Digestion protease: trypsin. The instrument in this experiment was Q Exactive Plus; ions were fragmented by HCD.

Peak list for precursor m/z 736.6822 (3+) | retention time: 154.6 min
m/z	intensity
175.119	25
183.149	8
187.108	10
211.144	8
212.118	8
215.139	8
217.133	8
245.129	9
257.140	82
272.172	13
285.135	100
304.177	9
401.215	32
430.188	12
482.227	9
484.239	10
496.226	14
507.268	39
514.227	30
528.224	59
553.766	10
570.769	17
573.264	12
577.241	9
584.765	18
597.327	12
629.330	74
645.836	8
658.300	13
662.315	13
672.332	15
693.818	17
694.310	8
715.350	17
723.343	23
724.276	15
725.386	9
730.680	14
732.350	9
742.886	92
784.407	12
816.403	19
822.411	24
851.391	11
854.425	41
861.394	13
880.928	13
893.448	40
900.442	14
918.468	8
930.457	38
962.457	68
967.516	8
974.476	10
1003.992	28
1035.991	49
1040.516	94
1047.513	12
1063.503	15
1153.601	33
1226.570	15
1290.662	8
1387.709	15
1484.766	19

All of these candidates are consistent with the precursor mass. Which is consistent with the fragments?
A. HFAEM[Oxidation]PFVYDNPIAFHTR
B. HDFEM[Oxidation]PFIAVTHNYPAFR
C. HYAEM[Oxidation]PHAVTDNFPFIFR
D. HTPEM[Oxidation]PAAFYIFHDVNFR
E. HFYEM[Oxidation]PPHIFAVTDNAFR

E: HFYEM[Oxidation]PPHIFAVTDNAFR.

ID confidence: 99%
Fragment ions:
y1	175.119
a2	257.140
b2	285.135
y2-H2O	304.177
b3-H2O	430.188
y4	507.268
b8²⁺	528.224
b4	577.241
b9²⁺	584.765
y11²⁺	645.836
b10²⁺	658.300
b11²⁺	693.818
prec-CH4SO³⁺	715.350
y6	723.343
b5	724.276
prec-H2O³⁺	730.680
y13²⁺	742.886
y14-CH4SO²⁺	784.407
y14²⁺	816.403
y7	822.411
b14²⁺	851.391
y15²⁺	880.928
y8	893.448
y16-CH4SO²⁺	930.457
y16²⁺	962.457
y17-CH4SO²⁺	1003.992
y17²⁺	1035.991
y9	1040.516
y10	1153.601
y11	1290.662
y12	1387.709
y13	1484.766